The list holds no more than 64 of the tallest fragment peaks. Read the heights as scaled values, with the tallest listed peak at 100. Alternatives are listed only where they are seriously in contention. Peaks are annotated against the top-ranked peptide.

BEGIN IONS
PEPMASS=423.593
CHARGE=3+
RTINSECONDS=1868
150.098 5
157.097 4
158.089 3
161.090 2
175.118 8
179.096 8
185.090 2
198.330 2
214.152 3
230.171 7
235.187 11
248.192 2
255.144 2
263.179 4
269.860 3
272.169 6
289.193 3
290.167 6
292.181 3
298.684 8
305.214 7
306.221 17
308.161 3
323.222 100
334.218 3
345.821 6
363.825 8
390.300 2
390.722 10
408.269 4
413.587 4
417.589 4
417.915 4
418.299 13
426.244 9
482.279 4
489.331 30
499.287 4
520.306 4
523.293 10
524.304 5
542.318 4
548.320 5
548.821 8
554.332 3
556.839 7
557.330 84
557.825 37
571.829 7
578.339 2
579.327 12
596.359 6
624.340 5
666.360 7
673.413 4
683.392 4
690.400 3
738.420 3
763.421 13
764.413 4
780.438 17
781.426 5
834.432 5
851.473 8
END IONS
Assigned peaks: 175.12 -> y1, 272.17 -> y2, 596.36 -> y5, 298.68 -> y5(2+), 683.39 -> y6, 780.44 -> y7, 390.72 -> y7(2+), 851.47 -> y8, 426.24 -> y8(2+), 418.30 -> b1, 489.33 -> b2, 673.41 -> b4, 158.09 -> y1-NH3, 255.14 -> y2-NH3, 482.28 -> y4-NH3, 579.33 -> y5-NH3, 290.17 -> y5-NH3(2+), 666.36 -> y6-NH3, 763.42 -> y7-NH3, 390.30 -> a1, 417.59 -> precursor-H2O(3+), 417.92 -> precursor-NH3(3+), 305.21 -> whole tag
Best hit: (+304.21)-LAPSPARPR, secure, 99%
Modified residues: a TMTpro tag on the N-terminus; Chemical formula: C50[13C]7H98N16[15N]2O14; Explained intensity: 32%; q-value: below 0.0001; From protein: Insulin receptor substrate 4 (IRS4, O14654); Residues: 436-444; Measured neutral mass: 1267.757 Da; Residues the ladder does not order: P5-R7

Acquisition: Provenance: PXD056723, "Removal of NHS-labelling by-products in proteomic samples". The study's record names Homo sapiens and Bos taurus. The sample: strain: Expi293; material: cell line tryptic peptides; treatment: Tris quench. For digestion, trypsin was used. The instrument in this experiment was Orbitrap Ascend; ions were fragmented by HCD.